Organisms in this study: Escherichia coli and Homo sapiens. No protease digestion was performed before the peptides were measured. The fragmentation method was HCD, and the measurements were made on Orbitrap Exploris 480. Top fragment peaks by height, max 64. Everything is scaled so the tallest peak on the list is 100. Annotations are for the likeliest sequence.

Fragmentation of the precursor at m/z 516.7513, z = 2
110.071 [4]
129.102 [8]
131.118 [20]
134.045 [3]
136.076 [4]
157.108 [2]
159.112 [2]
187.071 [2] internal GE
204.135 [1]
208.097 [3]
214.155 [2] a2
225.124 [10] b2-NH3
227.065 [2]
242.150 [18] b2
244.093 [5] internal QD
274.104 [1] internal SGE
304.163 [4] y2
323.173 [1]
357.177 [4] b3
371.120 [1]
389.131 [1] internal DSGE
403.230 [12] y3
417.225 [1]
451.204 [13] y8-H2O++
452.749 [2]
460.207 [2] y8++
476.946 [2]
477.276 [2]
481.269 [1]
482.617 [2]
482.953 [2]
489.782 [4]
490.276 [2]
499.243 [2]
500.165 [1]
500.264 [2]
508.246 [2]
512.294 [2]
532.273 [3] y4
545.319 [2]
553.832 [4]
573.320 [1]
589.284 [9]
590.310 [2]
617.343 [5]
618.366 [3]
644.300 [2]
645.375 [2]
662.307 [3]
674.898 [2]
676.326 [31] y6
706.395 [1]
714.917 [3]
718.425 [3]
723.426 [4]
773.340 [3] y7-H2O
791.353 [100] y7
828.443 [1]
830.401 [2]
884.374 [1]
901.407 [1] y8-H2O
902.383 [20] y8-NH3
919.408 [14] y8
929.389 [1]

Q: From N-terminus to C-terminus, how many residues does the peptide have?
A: 9 residues.

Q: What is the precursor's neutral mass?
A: Subtract 1.00728 from the m/z and multiply the result by 2: 1031.488 Da.

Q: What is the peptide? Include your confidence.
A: LQDSGEVRE [99%]

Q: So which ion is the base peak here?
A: The ion y7 accounts for m/z 791.353: the last 7 residues (DSGEVRE), charge 1+.

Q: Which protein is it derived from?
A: Eukaryotic translation initiation factor 5A-1 (EIF5A, P63241, Homo sapiens), residues 102 to 110.

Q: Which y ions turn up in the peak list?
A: y2, y3, y4, y6, y7 and y8.